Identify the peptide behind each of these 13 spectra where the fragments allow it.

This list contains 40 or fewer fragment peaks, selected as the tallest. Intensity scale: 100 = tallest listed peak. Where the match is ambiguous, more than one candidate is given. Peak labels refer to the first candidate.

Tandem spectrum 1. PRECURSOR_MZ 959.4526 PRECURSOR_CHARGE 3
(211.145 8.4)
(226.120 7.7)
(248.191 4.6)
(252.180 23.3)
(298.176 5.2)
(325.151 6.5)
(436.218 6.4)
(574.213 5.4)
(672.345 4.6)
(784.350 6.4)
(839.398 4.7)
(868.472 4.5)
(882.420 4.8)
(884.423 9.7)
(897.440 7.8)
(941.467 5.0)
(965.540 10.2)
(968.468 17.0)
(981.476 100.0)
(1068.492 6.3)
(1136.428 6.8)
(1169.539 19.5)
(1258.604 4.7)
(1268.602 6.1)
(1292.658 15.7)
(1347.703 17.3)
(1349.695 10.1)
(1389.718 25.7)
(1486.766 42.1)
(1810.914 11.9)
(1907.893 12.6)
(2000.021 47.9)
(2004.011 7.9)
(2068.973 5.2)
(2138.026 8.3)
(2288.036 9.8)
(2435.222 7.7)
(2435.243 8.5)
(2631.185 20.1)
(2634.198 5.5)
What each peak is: {"672.35": "y6", "884.42": "y8 +PD", "981.48": "y9 +P", "1292.66": "y12 +PTI", "1389.72": "y13 +P", "1486.77": "y14 +P", "574.21": "b6", "784.35": "b8 +PI", "897.44": "b9 +L", "968.47": "b10 +A", "1810.91": "y18-H3PO4", "941.47": "y19-H3PO4^2", "211.15": "int(PI)"}
Peptide call: AGSNEDPILAPSGT[Phospho]PPPTIPPDETFGGR[Label:13C(6)]
ID confidence: 50%
Next best: AGSNEDPILAPS[Phospho]GTPPPTIPPDETFGGR[Label:13C(6)] 40%
The peaks do not settle the modification site.

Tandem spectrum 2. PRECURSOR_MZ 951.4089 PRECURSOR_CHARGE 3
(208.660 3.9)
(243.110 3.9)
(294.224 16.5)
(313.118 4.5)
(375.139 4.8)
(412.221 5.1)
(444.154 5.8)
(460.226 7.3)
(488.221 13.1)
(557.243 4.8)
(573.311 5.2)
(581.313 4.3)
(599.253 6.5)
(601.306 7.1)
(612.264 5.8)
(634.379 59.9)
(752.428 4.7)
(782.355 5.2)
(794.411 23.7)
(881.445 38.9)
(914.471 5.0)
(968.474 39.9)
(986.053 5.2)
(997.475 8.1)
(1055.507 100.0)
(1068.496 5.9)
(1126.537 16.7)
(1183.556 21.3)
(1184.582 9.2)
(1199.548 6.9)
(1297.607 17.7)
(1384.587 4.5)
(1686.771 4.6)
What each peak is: {"294.22": "y2 +LR[Label:13C(6)]", "634.38": "y5 +PGW", "794.41": "y6 +C[Carbamidomethyl]", "881.45": "y7 +S", "968.47": "y8 +S", "1055.51": "y9 +S", "1126.54": "y10 +A", "1183.56": "y11 +G", "1297.61": "y12 +N", "1686.77": "y16", "375.14": "b4", "488.22": "b5 +L", "601.31": "b6 +I", "997.48": "b10-H3PO4", "1068.50": "b11-H3PO4", "1199.55": "b12-H3PO4", "460.23": "a5", "573.31": "a6", "243.11": "int(NGA)"}
Peptide call: GMEGLIS[Phospho]PTEAMGNSNGASSSC[Carbamidomethyl]PGWLR[Label:13C(6)]
ID confidence: 85%
Next best: GMEGLISPT[Phospho]EAMGNSNGASSSC[Carbamidomethyl]PGWLR[Label:13C(6)] 10%
The peaks do not settle the modification site.
Chemical formula: C107[13C]6H181N34O44PS3 | Error: -0.8 ppm | Bonds covered: 13 of 26

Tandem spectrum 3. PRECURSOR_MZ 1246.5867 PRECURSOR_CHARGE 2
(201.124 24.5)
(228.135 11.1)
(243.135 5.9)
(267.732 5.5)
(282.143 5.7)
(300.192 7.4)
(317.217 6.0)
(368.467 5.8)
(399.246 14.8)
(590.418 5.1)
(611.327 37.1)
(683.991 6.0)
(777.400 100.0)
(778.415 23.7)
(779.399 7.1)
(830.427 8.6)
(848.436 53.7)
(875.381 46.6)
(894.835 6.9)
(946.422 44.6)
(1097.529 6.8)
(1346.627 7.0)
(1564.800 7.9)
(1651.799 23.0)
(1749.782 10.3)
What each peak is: {"399.25": "y3 +AFR[Label:13C(6)]", "611.33": "y5 +PD", "875.38": "y7 +PS[Phospho]", "946.42": "y8 +A", "1749.78": "y16", "201.12": "b2 +SL", "300.19": "b3 +V", "830.43": "b8", "777.40": "y7-H3PO4", "848.44": "y8-H3PO4", "1651.80": "y16-H3PO4", "228.14": "int(VQ)"}
Peptide call: SLVQDSLSTNSSDLVAPS[Phospho]PDAFR[Label:13C(6)]
ID confidence: 90%
Chemical formula: C96[13C]6H165N28O42P | Error: +0.5 ppm | Bonds covered: 8 of 22

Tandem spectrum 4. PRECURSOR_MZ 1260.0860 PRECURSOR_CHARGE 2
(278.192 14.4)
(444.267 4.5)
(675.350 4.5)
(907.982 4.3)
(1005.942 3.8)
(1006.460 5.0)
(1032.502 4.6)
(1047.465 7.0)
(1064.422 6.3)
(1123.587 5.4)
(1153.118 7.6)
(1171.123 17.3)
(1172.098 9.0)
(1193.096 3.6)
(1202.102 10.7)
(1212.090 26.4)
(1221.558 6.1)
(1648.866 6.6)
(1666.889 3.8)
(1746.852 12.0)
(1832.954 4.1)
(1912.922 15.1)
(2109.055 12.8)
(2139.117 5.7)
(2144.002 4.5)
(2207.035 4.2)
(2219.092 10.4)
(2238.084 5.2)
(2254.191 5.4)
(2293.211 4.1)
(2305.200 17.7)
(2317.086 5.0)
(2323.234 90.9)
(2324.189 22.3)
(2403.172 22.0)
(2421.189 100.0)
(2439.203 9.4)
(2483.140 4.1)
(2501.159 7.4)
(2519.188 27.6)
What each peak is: {"278.19": "y2 +PR[Label:13C(6)]", "1047.47": "y9", "1746.85": "y15", "1032.50": "b9", "444.27": "y4-H3PO4", "1648.87": "y15-H3PO4", "1832.95": "y17-H3PO4", "1912.92": "y17-H2O", "2109.06": "y19-H2O", "2238.08": "y20-NH3", "2254.19": "y21-H3PO4", "675.35": "b7-H3PO4", "2144.00": "b20-H3PO4"}
Peptide call: S[Phospho]PQPVPSPR[Label:13C(6)]PQSQPPHSSPS[Phospho]PR[Label:13C(6)]
ID confidence: 60%
Next best: SPQPVPS[Phospho]PR[Label:13C(6)]PQSQPPHSSPS[Phospho]PR[Label:13C(6)] 20%; other 20%
The peaks do not settle the modification site.

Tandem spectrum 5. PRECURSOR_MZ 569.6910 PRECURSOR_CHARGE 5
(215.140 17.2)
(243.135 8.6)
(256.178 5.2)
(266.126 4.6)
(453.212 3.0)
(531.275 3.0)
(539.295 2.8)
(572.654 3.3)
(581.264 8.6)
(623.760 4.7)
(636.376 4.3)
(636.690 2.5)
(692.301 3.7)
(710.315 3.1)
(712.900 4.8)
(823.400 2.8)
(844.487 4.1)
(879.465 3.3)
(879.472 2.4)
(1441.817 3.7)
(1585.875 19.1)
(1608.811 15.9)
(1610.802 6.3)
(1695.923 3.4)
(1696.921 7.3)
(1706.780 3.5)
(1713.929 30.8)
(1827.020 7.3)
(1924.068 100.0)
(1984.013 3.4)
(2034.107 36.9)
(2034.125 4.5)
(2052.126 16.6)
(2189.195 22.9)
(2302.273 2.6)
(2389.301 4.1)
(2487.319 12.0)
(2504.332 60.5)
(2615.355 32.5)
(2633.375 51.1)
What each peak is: {"256.18": "y4^2", "844.49": "y7 +AFD", "243.14": "b2 +LE", "823.40": "b7", "1441.82": "y13-H2O", "1608.81": "y14-H2O", "1585.88": "y15-H3PO4", "1713.93": "y16-H3PO4", "1827.02": "y17-H3PO4", "1924.07": "y18-H3PO4", "2052.13": "y19-H3PO4", "2189.20": "y20-H3PO4", "2302.27": "y21-H3PO4", "2389.30": "y22-H3PO4", "2504.33": "y23-H3PO4", "2633.38": "y24-H3PO4", "215.14": "a2", "266.13": "int(HQ)", "453.21": "int(DSLH)"}
Peptide call: LEDSLHQPLQGS[Phospho]PTR[Label:13C(6)]PASAFDR[Label:13C(6)]PAR[Label:13C(6)]
ID confidence: 70%
Next best: LEDSLHQPLQGSPTR[Label:13C(6)]PAS[Phospho]AFDR[Label:13C(6)]PAR[Label:13C(6)] 15%; LEDSLHQPLQGSPT[Phospho]R[Label:13C(6)]PASAFDR[Label:13C(6)]PAR[Label:13C(6)] 10%
The peaks do not settle the modification site.

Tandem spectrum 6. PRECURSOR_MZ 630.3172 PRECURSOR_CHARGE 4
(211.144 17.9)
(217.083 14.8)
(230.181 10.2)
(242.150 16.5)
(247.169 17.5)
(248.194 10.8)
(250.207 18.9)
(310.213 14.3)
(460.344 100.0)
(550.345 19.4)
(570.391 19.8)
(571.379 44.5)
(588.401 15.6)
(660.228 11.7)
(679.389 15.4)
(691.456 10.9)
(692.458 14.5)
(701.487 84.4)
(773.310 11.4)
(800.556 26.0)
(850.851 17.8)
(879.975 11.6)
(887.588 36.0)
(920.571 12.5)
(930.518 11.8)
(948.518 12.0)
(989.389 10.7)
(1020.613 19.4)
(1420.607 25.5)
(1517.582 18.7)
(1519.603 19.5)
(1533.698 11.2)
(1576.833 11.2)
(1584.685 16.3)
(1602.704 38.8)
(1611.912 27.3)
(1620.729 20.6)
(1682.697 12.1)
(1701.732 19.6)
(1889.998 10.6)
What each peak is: {"250.21": "y2 +VK[Label:2H(4)]", "460.34": "y4 +PI", "588.40": "y5 +Q", "701.49": "y6 +I", "800.56": "y7 +V", "887.59": "y8 +S", "1611.91": "y15", "879.98": "y16^2 +M[Oxidation]", "247.17": "b2 +NK[Label:2H(4)]", "571.38": "y5-NH3", "1420.61": "b14-H3PO4", "1533.70": "b15-H3PO4", "1620.73": "b16-H3PO4", "850.85": "b16-H2O^2", "211.14": "int(PI)", "242.15": "int(IQ)", "310.21": "int(PIV)"}
Peptide call: NK[Label:2H(4)]S[Phospho]TSSAM[Oxidation]SGSHQDLSVIQPIVK[Label:2H(4)]
ID confidence: 30%
Next best: NK[Label:2H(4)]STS[Phospho]SAM[Oxidation]SGSHQDLSVIQPIVK[Label:2H(4)] 25%; NK[Label:2H(4)]STSS[Phospho]AM[Oxidation]SGSHQDLSVIQPIVK[Label:2H(4)] 20%; NK[Label:2H(4)]ST[Phospho]SSAM[Oxidation]SGSHQDLSVIQPIVK[Label:2H(4)] 15%; other 10%
The peaks do not settle the modification site.

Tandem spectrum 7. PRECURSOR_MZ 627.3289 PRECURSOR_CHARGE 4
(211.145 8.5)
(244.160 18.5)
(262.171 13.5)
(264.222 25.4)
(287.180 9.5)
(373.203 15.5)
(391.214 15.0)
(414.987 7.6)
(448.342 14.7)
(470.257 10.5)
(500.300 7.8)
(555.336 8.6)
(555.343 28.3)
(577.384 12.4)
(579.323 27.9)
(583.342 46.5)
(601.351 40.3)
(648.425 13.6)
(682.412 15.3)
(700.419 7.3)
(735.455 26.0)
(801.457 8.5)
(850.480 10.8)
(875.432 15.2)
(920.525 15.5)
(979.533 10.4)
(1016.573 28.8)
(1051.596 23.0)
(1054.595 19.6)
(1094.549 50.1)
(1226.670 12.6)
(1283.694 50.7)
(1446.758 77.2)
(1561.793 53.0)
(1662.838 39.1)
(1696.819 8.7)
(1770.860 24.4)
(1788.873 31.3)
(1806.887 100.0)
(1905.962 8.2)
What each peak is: {"264.22": "y2 +LK[Label:2H(4)]", "448.34": "y4 +AL", "577.38": "y5 +E", "648.43": "y6 +A", "735.46": "y7 +S", "850.48": "y8 +D", "979.53": "y9 +E", "1094.55": "y10 +D", "1226.67": "y11 +K[Label:2H(4)]", "1283.69": "y12 +G", "1446.76": "y13 +Y", "1561.79": "y14 +D", "1662.84": "y15 +T", "875.43": "y16^2 +S", "1806.89": "y17 +G", "1905.96": "y18 +V", "262.17": "b2 +EK[Label:2H(4)]", "391.21": "b3 +E", "601.35": "b5 +PI", "700.42": "b6 +V", "1788.87": "y17-H2O", "244.16": "b2-H2O", "373.20": "b3-H2O", "470.26": "b4-H2O", "583.34": "b5-H2O", "682.41": "b6-H2O", "211.15": "int(PI)"}
Peptide call: EK[Label:2H(4)]EPIVGSTDYGK[Label:2H(4)]DEDSAEALLK[Label:2H(4)]
ID confidence: 99%
Chemical formula: C107H160[2H]12N26O42 | Error: -0.4 ppm | Bonds covered: 18 of 22

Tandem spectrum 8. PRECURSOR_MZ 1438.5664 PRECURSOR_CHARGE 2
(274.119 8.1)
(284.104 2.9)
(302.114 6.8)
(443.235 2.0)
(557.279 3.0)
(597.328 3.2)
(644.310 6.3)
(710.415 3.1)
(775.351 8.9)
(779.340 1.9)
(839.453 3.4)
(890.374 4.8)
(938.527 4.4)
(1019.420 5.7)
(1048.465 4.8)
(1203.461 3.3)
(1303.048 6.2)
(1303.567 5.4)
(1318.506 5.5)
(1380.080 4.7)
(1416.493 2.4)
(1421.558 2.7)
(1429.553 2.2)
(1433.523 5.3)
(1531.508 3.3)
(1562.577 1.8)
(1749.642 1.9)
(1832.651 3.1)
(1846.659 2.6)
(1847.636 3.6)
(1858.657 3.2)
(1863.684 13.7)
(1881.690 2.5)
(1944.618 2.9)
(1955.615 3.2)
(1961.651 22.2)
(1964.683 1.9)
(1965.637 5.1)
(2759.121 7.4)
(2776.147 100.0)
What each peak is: {"1048.47": "y8", "1421.56": "y11 +EED", "1832.65": "y14 +S[Phospho]ED", "1303.05": "y22-H3PO4^2", "1429.55": "precursor-NH3^2"}
Peptide call: GDSIEEILADS[Phospho]EDEEDNEEEERSR selected as M+1
ID confidence: 45%
Next best: GDS[Phospho]IEEILADSEDEEDNEEEERSR selected as M+1 10%; other 45%
The peaks do not settle the modification site.

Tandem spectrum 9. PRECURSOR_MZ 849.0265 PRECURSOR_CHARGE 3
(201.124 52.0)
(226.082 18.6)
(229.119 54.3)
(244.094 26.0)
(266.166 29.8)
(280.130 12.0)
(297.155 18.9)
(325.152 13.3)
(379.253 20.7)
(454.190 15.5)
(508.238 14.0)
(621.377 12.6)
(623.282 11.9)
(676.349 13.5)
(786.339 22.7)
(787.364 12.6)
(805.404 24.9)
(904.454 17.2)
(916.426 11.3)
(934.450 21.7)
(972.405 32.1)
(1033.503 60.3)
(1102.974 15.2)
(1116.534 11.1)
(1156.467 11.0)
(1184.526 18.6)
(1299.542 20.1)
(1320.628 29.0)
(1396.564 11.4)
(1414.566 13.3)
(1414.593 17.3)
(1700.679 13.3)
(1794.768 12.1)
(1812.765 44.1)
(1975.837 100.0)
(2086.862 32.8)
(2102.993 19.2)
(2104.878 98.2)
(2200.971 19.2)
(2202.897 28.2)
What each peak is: {"266.17": "y2 +DK[Label:2H(4)]", "379.25": "y3 +I", "621.38": "y5 +LE", "229.12": "b2 +VE", "904.45": "b8", "1033.50": "b9 +E", "1414.59": "y12-H3PO4", "201.12": "a2"}
Peptide call: VEEDLK[Label:2H(4)]ADEPSS[Phospho]EES[Phospho]DLEIDK[Label:2H(4)]
ID confidence: 45%
Next best: VEEDLK[Label:2H(4)]ADEPS[Phospho]SEES[Phospho]DLEIDK[Label:2H(4)] 30%; VEEDLK[Label:2H(4)]ADEPS[Phospho]S[Phospho]EESDLEIDK[Label:2H(4)] 10%
The peaks do not settle the modification site.

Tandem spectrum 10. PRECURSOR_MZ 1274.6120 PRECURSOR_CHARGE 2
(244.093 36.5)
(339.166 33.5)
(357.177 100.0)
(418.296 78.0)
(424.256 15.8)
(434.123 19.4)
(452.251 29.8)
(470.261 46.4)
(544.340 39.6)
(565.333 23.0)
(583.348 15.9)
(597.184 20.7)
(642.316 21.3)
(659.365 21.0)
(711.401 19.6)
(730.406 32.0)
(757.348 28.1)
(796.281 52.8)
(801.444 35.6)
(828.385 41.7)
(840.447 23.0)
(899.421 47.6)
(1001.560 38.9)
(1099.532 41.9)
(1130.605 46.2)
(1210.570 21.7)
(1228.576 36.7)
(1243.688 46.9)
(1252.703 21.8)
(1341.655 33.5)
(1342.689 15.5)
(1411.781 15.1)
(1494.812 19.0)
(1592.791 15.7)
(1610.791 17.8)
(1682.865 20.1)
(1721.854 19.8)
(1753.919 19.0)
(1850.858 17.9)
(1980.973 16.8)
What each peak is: {"418.30": "y4", "642.32": "y6 +GS[Phospho]", "757.35": "y7 +D", "828.39": "y8 +A", "899.42": "y9 +A", "1099.53": "y11 +SL", "1228.58": "y12 +E", "1341.66": "y13 +I", "244.09": "b2 +EN", "357.18": "b3 +L", "470.26": "b4 +I", "583.35": "b5 +L", "711.40": "b6 +Q", "840.45": "b7 +E", "544.34": "y6-H3PO4", "659.37": "y7-H3PO4", "730.41": "y8-H3PO4", "801.44": "y9-H3PO4", "1001.56": "y11-H3PO4", "1130.61": "y12-H3PO4", "1210.57": "y12-H2O", "1243.69": "y13-H3PO4", "1610.79": "y16-H3PO4", "1980.97": "y19-H3PO4", "339.17": "b3-H2O", "452.25": "b4-H2O", "565.33": "b5-H2O"}
Peptide call: ENLILQET[Phospho]SVIESLAADGS[Phospho]PGLK[Label:2H(4)]
ID confidence: 60%
Next best: ENLILQETS[Phospho]VIESLAADGS[Phospho]PGLK[Label:2H(4)] 40%
The peaks do not settle the modification site.

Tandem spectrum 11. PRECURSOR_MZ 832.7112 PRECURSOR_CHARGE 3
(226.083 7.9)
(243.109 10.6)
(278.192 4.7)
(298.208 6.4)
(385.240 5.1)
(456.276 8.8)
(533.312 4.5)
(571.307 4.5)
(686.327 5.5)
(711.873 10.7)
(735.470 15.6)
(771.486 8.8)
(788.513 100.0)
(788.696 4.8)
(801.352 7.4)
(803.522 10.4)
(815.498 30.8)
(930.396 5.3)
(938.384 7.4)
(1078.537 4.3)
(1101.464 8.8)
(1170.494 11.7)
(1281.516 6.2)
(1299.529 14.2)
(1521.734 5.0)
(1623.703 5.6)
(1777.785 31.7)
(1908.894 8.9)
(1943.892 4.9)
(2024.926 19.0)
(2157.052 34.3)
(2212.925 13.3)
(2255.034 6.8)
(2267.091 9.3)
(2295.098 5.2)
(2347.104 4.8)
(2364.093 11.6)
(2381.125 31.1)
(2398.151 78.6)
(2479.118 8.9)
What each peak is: {"298.21": "y2 +FK[Label:2H(4)]", "385.24": "y3 +S", "456.28": "y4 +A", "571.31": "y5 +D", "686.33": "y6 +D", "801.35": "y7 +D", "930.40": "y8 +E", "1101.46": "y10 +GN", "938.38": "y17^2", "243.11": "b2 +NQ", "1170.49": "y11-H3PO4", "1299.53": "y12-H3PO4", "1623.70": "y15-H3PO4", "1777.79": "y17-H3PO4", "1078.54": "y20-H3PO4^2", "2364.09": "y21-H2O", "226.08": "b2-NH3"}
Peptide call: NQK[Label:2H(4)]NK[Label:2H(4)]PGPNIES[Phospho]GNEDDDASFK[Label:2H(4)]
ID confidence: 90%
Chemical formula: C99H143[2H]12N30O43P | Error: -9.5 ppm | Bonds covered: 10 of 21

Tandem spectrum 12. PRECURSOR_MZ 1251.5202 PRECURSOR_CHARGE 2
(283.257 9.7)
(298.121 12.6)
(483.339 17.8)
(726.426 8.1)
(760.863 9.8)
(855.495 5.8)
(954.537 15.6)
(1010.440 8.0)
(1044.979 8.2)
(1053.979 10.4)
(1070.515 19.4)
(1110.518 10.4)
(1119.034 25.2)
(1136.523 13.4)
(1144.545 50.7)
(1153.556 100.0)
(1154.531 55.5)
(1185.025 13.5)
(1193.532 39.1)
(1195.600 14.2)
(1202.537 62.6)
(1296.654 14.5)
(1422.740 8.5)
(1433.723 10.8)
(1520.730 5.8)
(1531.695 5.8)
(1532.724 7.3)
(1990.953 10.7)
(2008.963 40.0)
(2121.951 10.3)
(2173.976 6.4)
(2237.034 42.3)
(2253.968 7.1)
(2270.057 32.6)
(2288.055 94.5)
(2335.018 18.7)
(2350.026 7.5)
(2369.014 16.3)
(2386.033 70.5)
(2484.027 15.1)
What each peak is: {"283.26": "y2 +K[Label:2H(4)]K[Label:2H(4)]", "483.34": "y4 +AE", "726.43": "y6 +QD", "954.54": "y8 +VE", "1531.70": "y13", "1053.98": "y19^2", "2335.02": "y21 +PM", "1195.60": "y11-H3PO4", "1296.65": "y12-H3PO4", "1433.72": "y13-H3PO4", "2008.96": "y19-H3PO4", "1044.98": "y19-H2O^2", "1070.52": "y20-H3PO4^2", "1119.03": "y21-H3PO4^2", "298.12": "b3-H3PO4", "1202.54": "precursor-H3PO4^2"}
Peptide call: S[Phospho]PMSTNSSVHTGS[Phospho]DVEQDAEK[Label:2H(4)]K[Label:2H(4)]
ID confidence: 90%
Next best: S[Phospho]PMSTNSSVHT[Phospho]GSDVEQDAEK[Label:2H(4)]K[Label:2H(4)] 10%
The peaks do not settle the modification site.
Chemical formula: C93H146[2H]8N28O46P2S | Error: -0.5 ppm | Bonds covered: 7 of 21

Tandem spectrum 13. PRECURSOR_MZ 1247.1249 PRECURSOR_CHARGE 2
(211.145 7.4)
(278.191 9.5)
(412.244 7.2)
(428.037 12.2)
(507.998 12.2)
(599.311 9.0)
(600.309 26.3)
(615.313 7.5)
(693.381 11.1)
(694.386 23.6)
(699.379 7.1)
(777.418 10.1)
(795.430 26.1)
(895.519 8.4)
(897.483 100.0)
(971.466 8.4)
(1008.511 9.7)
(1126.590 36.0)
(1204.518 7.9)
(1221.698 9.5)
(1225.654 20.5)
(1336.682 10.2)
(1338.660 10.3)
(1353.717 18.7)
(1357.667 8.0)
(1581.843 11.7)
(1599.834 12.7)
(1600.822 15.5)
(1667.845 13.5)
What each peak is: {"412.24": "y3 +NFK[Label:2H(4)]", "600.31": "y5 +GM", "699.38": "y6 +V", "897.48": "y8 +PT", "1126.59": "y10 +TQ", "1225.65": "y11 +V", "1353.72": "y12 +Q", "1667.85": "y15 +SNL", "1008.51": "y9-NH3", "1336.68": "y12-NH3", "615.31": "b6-H3PO4"}
Peptide call: LLDFGS[Phospho]LSNLQVTQPTVGMNFK[Label:2H(4)]
ID confidence: 75%
Next best: LLDFGSLS[Phospho]NLQVTQPTVGMNFK[Label:2H(4)] 15%
The peaks do not settle the modification site.

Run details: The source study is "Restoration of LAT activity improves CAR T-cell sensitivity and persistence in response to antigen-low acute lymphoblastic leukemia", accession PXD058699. Sample from Homo sapiens. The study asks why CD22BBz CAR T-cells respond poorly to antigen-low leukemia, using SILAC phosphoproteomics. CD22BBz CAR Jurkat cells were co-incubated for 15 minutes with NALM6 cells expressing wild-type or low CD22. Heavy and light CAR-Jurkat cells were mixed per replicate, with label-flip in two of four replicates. The digesting enzyme was trypsin. Instrument: Q Exactive HF-X. The software merged each recognised isotope cluster into one peak at charge 1.